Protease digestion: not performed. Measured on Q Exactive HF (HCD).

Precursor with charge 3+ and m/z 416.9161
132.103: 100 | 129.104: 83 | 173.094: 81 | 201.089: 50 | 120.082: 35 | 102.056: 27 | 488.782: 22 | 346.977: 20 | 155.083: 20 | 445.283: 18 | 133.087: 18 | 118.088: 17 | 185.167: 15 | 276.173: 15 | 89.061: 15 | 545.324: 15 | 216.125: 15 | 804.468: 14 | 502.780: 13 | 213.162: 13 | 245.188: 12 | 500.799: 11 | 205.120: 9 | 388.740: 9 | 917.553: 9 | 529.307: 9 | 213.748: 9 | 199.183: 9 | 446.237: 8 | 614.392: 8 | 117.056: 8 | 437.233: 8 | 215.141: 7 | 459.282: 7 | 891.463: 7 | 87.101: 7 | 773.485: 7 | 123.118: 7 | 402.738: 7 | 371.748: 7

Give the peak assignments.
132.103 = y1 +L, 245.188 = y2 +L, 773.485 = y7, 201.089 = b2 +AE, 891.463 = b8, 446.237 = b8^2, 502.780 = b9^2 +I, 437.233 = b8-18^2, 173.094 = a2, 276.173 = internal FK, 102.056 = imm(E), 120.082 = imm(F)

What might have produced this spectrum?
AEFKASKEILL
Est. probability: 95%

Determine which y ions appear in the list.
y1, y2 and y7.

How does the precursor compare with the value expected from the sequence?
Taking 416.9115 as the calculated m/z, the error equals +11.1 ppm.